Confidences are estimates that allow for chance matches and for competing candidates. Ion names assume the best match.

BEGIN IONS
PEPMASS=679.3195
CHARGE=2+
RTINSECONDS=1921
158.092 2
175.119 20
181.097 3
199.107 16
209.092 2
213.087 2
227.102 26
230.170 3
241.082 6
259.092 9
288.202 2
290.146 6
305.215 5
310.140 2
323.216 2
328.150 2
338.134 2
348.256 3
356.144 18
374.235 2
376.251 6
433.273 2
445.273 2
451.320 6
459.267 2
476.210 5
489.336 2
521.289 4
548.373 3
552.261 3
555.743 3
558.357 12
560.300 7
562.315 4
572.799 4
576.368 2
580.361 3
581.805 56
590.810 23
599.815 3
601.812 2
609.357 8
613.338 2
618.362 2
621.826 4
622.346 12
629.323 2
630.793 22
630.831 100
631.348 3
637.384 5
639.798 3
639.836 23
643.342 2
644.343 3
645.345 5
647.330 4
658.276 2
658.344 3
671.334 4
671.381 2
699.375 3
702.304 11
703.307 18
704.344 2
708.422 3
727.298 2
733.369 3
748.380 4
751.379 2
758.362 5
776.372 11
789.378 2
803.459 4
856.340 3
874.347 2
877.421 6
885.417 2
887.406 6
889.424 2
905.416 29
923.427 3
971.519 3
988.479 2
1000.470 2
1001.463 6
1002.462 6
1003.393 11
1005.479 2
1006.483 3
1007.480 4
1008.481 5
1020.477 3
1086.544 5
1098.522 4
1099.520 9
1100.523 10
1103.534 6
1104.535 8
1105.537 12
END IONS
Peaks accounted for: 175.119 = y1+ +R | 290.146 = y2+ +D | 476.210 = y4+ +GE | 702.304 = y6+ +PE | 376.251 = b1+ +[+304.2071]-A | 489.336 = b2+ +I | 158.092 = y1-NH3+ | 558.357 = b3-H3PO4+ | 348.256 = a1+ | 305.215 = tag ion
What it could be:
#1 [+304.2071]-AIS[+79.9663]PEGEDR (confidence 90%)
Molecular formula: C47[13C]7H90N13[15N]2O23P
Share of listed intensity explained: 10%
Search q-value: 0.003
Protein match: Rho GTPase-activating protein 32 (ARHGAP32, A7KAX9)
Protein positions: 1818-1826
Observed mass: 1356.624 Da
Order not shown by the fragments: P4-E5, G6-E7

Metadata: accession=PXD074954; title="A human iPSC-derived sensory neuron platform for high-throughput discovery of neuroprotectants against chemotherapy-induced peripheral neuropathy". The sample derives from Homo sapiens. Sample conditions: run type: fraction series; extract: Fe-NTA phosphopeptide enrichment; fraction: 17. The protease used was trypsin. Acquisition: HCD on Orbitrap Ascend.